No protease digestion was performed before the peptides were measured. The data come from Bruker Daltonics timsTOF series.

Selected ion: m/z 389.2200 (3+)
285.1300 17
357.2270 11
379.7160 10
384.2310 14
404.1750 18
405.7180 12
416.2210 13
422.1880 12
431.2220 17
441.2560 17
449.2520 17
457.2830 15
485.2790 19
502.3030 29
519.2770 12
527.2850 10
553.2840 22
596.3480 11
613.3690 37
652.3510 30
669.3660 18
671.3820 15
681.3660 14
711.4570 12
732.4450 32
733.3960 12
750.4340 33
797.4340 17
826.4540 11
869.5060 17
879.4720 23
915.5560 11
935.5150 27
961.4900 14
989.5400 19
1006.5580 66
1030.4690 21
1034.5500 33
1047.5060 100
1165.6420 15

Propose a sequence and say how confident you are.
RVQTKHFHI
How sure: 0.99
Competing matches: none in contention

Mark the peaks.
a8 (1006.56), b5 (613.37), b8 (1034.55), b6 (750.43), b7-H2O (879.47), y4 (553.28), b4 (485.28), b7 2+ (449.25), precursor (1165.64), a4 (457.28), b3 (384.23), y5 (681.37), y3 (416.22), int(HFH) (422.19), b6-NH3 (733.40), b5-NH3 (596.35)

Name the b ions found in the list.
b3, b4, b5, b6, b7 and b8.

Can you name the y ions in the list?
y3, y4 and y5.